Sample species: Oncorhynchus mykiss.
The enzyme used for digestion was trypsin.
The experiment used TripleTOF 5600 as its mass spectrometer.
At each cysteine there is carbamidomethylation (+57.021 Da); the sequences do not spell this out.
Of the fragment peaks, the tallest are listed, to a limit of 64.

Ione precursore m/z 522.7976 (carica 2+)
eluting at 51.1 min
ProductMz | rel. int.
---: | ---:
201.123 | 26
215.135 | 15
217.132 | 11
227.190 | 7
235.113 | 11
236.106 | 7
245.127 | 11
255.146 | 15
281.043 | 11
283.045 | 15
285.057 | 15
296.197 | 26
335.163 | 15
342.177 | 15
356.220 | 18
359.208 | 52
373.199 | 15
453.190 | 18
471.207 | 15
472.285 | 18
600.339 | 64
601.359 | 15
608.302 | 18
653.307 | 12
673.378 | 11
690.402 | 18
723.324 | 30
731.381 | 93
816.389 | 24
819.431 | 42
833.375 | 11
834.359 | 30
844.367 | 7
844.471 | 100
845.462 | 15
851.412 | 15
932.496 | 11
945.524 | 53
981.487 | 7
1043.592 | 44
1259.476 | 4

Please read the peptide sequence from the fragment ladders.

In neutral form, the 2+ precursor at m/z 522.7976 has a mass of 1043.581 Da.

Start at 19.018 (water plus a proton) and follow the y series from the C-terminus:
y ion 359.208: +340.190 = a gap that this step does not resolve
y ion 472.285: +113.077 = L/I
y ion 600.339: +128.054 = Q
y ion 731.381: +131.042 = M
y ion 844.471: +113.090 = L/I
y ion 945.524: +101.053 = T
MH+ minus the last y ion: 99.06 = V

So far the sequence reads VTLMQL{340.190}, with masses in place of the unread parts. L stands for leucine or isoleucine, which have the same mass.

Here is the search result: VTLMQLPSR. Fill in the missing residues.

340.190: PSR, 340.186 by calculation
Peptide mass: 1043.580 Da (calculated).

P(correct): 99%
Assigned peaks: 201.123: b2, 245.127: y2-NH3, 296.197: b3-H2O, 342.177: y3-NH3, 359.208: y3, 472.285: y4, 600.339: y5, 731.381: y6, 844.471: y7, 945.524: y8